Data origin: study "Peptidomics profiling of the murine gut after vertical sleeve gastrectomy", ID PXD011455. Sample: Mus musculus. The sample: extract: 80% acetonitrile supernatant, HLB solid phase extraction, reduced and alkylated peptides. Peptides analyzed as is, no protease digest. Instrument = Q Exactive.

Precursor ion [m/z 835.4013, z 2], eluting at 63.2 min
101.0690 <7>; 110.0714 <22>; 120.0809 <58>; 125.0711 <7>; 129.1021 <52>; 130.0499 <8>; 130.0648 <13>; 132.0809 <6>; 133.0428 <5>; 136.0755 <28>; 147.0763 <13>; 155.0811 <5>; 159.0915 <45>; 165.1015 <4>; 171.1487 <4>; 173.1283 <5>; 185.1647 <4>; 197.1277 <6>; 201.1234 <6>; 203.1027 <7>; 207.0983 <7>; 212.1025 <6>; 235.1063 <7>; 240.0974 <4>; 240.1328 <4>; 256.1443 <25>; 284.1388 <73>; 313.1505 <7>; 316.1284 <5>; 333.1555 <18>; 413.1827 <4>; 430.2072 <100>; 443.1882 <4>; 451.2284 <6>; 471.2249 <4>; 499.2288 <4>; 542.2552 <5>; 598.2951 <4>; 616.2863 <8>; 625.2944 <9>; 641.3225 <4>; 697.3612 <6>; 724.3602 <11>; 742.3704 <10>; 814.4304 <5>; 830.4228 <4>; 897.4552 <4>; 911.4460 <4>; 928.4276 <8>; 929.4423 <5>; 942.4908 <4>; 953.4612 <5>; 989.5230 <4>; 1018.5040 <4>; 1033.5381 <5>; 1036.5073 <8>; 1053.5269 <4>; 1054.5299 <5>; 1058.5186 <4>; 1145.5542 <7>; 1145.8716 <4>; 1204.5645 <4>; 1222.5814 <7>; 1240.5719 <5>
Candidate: VVGGQEATPNTWPWQ, high
Mods: none
Molecular formula: C76H108N20O23
Error: -0.9 ppm
Matched intensity: 37%
Bonds covered: 7 of 14
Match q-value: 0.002
Protein match: Chymotrypsin-like elastase family member 2A (Cela2a, P05208)
Species: Mus musculus
Neutral mass: 1668.788 Da
Residues the ladder does not order: V1-A7, P9-N10
Peak labels: 101.0690 is imm Q; 130.0499 is y1-17; 147.0763 is y1; 159.0915 is imm W; 171.1487 is a2; 313.1505 is TPN internal; 316.1284 is y2-17; 333.1555 is y2; 413.1827 is y3-17; 430.2072 is y3; 499.2288 is PNTW internal; 616.2863 is y4; 641.3225 is b7; 724.3602 is b8-18; 742.3704 is b8; 928.4276 is y7; 953.4612 is b10; 1036.5073 is b11-18; 1222.5814 is b12-18